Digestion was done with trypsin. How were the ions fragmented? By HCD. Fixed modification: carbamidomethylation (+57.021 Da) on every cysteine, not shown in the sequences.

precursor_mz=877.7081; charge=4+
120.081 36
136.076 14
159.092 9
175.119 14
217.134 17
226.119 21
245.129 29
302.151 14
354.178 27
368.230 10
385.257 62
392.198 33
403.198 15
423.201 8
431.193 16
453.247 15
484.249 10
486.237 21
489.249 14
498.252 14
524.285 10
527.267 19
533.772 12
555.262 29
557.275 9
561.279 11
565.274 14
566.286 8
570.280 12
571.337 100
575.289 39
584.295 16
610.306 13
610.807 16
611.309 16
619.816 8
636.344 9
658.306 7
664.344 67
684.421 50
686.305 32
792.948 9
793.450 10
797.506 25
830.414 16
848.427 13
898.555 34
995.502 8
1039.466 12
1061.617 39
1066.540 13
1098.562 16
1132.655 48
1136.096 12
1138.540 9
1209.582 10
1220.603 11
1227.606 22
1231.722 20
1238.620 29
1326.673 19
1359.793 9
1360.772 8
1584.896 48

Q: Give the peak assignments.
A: 175.119 y1, 385.257 y3, 571.337 y4, 684.421 y5, 797.506 y6, 898.555 y7, 1061.617 y8, 1132.655 y9, 1231.722 y10, 1359.793 y11, 1584.896 y13, 792.948 y13++, 565.274 b5, 664.344 b6, 848.427 b8, 995.502 b9, 498.252 b9++, 1066.540 b10, 533.772 b10++, 584.295 b11++, 1238.620 b12, 619.816 b12++, 368.230 y3-NH3, 830.414 b8-H2O, 489.249 b9-H2O++, 575.289 b11-H2O++, 1220.603 b12-H2O, 610.807 b12-H2O++, 636.344 a6, 217.134 internal PF-CO, 226.119 internal PQ, 245.129 internal PF, 354.178 internal PQQ, 392.198 internal PFF, 403.198 internal PSFA, 423.201 internal HADV, 453.247 internal PQQV, 524.285 internal PQQVA, 555.262 internal PFFY, 686.305 internal PFFYM, 120.081 immonium F, 136.076 immonium Y, 159.092 immonium W, 611.309 b12-H2O++ isotope, 793.450 y13++ isotope

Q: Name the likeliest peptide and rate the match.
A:
* IQHADVPSFATAPFFYMPQQVAYTLLWPLR, probability 0.99

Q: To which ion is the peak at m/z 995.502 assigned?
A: For m/z 995.502, the assignment is b9: the first 9 residues (IQHADVPSF), charge 1+.